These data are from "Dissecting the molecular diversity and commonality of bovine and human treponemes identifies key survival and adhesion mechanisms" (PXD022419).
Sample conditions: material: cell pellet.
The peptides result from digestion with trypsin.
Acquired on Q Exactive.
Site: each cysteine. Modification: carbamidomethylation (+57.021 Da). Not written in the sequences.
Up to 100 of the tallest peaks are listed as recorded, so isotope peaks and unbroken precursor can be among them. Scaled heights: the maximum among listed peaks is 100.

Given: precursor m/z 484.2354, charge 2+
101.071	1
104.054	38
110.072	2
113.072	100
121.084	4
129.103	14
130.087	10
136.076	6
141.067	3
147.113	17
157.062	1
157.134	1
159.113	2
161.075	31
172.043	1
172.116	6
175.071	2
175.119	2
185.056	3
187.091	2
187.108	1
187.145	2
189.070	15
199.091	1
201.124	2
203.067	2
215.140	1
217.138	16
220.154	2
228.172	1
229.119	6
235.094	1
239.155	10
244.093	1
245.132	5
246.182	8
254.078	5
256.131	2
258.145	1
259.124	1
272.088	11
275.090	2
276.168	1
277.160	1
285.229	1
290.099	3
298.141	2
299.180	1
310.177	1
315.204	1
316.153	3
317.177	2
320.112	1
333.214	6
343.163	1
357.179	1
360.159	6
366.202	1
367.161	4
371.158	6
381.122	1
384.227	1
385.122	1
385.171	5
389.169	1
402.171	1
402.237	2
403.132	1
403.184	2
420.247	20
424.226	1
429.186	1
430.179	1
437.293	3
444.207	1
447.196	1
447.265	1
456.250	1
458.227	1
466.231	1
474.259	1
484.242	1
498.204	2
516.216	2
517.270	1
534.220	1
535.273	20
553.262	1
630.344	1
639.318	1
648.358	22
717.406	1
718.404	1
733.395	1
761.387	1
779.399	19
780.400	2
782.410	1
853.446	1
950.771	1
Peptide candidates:
* GMMLDSSVK (prob. 99%)
Mass error: +5.0 ppm
Share of listed intensity explained: 60%
Cleavages seen: 7 of 8
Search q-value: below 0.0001
Observed mass: 966.456 Da
Order not shown by the fragments: G1-M2
Fragment matches: 104.05 (immonium M), 129.10 (y1-H2O), 130.09 (y1-NH3), 147.11 (y1), 157.06 (int(SS-H2O)), 159.11 (int(SV-CO)), 161.08 (a2), 175.07 (int(SS)), 185.06 (int(DS-H2O)), 187.11 (int(SV)), 189.07 (b2), 201.12 (int(LD-CO)), 203.07 (int(DS)), 217.14 (int(ML-CO)), 228.17 (y2-H2O), 229.12 (int(LD)), 245.13 (int(ML)), 246.18 (y2), 272.09 (int(DSS-H2O)), 290.10 (int(DSS)), 298.14 (int(LDS-H2O)), 315.20 (y3-H2O), 316.15 (int(LDS)), 320.11 (b3), 333.21 (y3), 360.16 (int(MLD)), 389.17 (int(DSSV)), 402.24 (y4-H2O), 403.18 (int(LDSS)), 420.25 (y4), 447.20 (int(MLDS)), 535.27 (y5), 630.34 (y6-H2O), 648.36 (y6), 761.39 (y7-H2O), 779.40 (y7), 780.40 (y7 isotope)